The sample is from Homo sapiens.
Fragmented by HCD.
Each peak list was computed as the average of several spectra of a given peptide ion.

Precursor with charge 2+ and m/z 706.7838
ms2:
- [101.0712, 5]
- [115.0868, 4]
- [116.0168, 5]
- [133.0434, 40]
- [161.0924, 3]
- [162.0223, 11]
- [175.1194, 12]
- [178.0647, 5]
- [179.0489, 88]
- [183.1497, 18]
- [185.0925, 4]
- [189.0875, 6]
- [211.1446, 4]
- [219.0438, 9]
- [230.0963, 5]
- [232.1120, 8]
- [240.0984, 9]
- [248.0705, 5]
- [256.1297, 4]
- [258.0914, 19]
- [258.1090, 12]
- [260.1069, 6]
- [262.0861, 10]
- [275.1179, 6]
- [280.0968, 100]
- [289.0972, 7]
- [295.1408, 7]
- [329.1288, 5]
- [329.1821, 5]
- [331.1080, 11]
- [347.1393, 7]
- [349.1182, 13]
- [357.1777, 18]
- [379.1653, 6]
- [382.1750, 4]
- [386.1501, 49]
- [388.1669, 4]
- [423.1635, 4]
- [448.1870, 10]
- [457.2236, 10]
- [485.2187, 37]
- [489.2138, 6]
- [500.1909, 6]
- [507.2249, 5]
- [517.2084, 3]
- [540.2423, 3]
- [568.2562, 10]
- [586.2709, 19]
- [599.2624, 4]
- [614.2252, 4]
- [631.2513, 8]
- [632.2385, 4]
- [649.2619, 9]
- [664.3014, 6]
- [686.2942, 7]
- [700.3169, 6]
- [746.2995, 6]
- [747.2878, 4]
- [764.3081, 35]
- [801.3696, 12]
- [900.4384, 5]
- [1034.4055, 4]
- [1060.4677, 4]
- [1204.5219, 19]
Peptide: TSC[+57.0215]VSNPC[+57.0215]QVTC[+57.0215]
Confidence: 0.99
Modifications: carbamidomethylation on C3, carbamidomethylation on C8 and carbamidomethylation on C12
Chemical formula: C53H89N17O22S3
Theoretical neutral mass: 1411.5530 Da
Matched intensity: 70%
Interpreted peaks:
Imm-Q 101.0712
Imm-C(cam) 133.0434
a2 161.0924
y1 179.0489
b2 189.0875
internal-PC[+57.0215]-CO 230.0963
internal-C[+57.0215]V-CO 232.1120
internal-SC[+57.0215] 248.0705
internal-PC[+57.0215] 258.0914
internal-C[+57.0215]V 260.1069
y2-H2O 262.0861
y2 280.0968
internal-C[+57.0215]Q 289.0972
internal-SC[+57.0215]V-H2O 329.1288
internal-QVT 329.1821
b3-H2O 331.1080
internal-SC[+57.0215]V 347.1393
b3 349.1182
y3 379.1653
internal-PC[+57.0215]Q 386.1501
internal-C[+57.0215]QV 388.1669
b4 448.1870
internal-PC[+57.0215]QV 485.2187
y4-H2O 489.2138
internal-NPC[+57.0215]Q 500.1909
y4 507.2249
b5-H2O 517.2084
internal-PC[+57.0215]QVT 586.2709
b6-H2O 631.2513
b6-NH3 632.2385
b6 649.2619
y6-NH3 747.2878
y6 764.3081
b9 1034.4055